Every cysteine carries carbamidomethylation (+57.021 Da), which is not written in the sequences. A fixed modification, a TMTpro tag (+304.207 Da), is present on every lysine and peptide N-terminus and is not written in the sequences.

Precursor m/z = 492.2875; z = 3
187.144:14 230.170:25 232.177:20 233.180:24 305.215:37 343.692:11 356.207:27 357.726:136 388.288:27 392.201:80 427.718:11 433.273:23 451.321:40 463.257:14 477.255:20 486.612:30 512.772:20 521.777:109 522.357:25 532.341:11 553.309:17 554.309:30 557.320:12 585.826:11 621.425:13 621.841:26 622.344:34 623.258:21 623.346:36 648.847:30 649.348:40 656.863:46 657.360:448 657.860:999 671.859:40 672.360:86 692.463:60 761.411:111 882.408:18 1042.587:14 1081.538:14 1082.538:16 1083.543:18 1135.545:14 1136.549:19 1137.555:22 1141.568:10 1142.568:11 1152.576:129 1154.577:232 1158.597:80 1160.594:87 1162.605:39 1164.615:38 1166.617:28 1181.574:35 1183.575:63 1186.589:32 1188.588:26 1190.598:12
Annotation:
305.215  tag ion
433.273  b1
451.321  y1
463.257  y6-H2O(2+)
486.612  precursor-NH3(3+)
522.357  y2
532.341  b2
621.425  y3
692.463  y4
1042.587  y7
Matches:
1) QVNDAVAK plus a sodium ion in place of a proton (+21.982 Da), site not determined, 0.40
Measured neutral mass: 1473.841 Da

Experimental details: In terms of species, the sample is from Mus musculus. Sample details: extract: streptavidin-enriched biotinylated proteins; fraction: fraction 5. The protease here was trypsin. Fragmentation method: HCD.